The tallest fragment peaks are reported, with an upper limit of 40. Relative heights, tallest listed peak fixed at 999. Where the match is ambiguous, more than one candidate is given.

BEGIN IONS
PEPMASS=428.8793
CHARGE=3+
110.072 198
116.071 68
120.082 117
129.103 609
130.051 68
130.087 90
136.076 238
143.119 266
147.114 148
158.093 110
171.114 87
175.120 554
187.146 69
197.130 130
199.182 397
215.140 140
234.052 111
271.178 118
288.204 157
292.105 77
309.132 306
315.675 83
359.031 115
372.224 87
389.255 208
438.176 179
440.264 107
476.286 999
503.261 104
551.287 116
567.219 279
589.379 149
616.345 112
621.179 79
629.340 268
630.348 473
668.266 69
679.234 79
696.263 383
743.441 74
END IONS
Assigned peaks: 476.29 = y4 | 175.12 = y1 | 696.26 = b5 | 309.13 = b2 | 567.22 = b4 | 389.26 = y3 | 110.07 = immonium H | 438.18 = b3 | 288.20 = y2 | 215.14 = internal-TL | 197.13 = internal-TL-H2O | 271.18 = y2-NH3 | 158.09 = y1-NH3 | 372.22 = y3-NH3 | 679.23 = b5-NH3 | 292.11 = b2-NH3 | 187.15 = internal-TL-CO | 668.27 = a5
Sequences that fit:
* NH(+57.02)EEEISTLR (uncertain, 50%)
* (+57.02)-NHEEEISTLR (outside chance, 25%)
* another sequence or form (outside chance, 25%)
Positional isomers that this scan does not fully resolve.
Observed mass: 1283.616 Da

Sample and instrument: Sample origin: Homo sapiens. Recorded for this sample: material: integrin adhesion complexes from keratinocytes; time: 72 h culture; extract: DTBP-crosslinked integrin adhesion complex isolation, in-gel trypsin digestion. enzyme=trypsin. Analysis was carried out on Q Exactive HF.